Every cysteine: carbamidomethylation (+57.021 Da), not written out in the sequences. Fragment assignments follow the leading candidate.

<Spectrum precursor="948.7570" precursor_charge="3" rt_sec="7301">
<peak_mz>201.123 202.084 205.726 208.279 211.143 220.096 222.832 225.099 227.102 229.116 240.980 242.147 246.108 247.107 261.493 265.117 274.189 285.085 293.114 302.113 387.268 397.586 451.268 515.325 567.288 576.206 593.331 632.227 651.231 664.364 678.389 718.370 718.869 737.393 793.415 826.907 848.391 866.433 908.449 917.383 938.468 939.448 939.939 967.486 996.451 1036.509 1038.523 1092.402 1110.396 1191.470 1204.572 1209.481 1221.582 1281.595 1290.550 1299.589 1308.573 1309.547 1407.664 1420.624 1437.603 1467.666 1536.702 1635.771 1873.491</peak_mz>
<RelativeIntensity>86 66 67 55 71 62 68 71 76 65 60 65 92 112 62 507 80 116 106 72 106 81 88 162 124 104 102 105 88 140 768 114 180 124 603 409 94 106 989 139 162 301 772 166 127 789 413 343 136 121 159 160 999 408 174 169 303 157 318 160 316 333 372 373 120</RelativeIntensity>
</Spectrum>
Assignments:
ion	m/z
y2 +VR	274.19
y3 +I	387.27
y4 +Q	515.33
y5 +Y	678.39
y6 +D	793.42
y7 +D	908.45
y8 +Q	1036.51
y10 +GQ	1221.58
y11 +W	1407.66
y12 +E	1536.70
y13 +V	1635.77
b2 +EY	293.11
b8	1110.40
b9 +V	1209.48
b10 +V	1308.57
b11 +E	1437.60
y10-NH3	1204.57
b4-H2O	576.21
b8-H2O	1092.40
b9-H2O	1191.47
b10-H2O	1290.55
a2	265.12
internal VE-CO	201.12
internal SH	225.10
internal VE	229.12
internal QI	242.15
internal WD	302.11
Putative peptide: EYWDYESHVVEWGQQDDYQIVR
Estimated confidence: 99%
Elemental formula: C129H174N32O42
Calculated mass: 2843.2463 Da
Precursor mass error: +1.0 ppm
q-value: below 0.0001
Source protein: non-specific serine/threonine protein kinase (MEDL_64038, A0A8S3VCH1)
Organism: Mytilus edulis
Neutral mass: 2843.249 Da
Residues whose order the peaks leave open: E1-Y2, W3-H8, G13-Q14, V21-R22
Probable co-eluting peptide: IGIFGENEATEGLSFTGR (2+), giving y5 567.29, y7 737.39, y8 866.43, y9 967.49, y10 1038.52, y14 1467.67

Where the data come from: The biological source of the sample is Mytilus edulis. Sample conditions: material: digestive gland mitochondria; extract: phosphoprotein enrichment; treatment: hypoxia-reoxygenation (10 min anoxia, 15 min reoxygenation). Cleaved with trypsin. Data were collected on Q Exactive.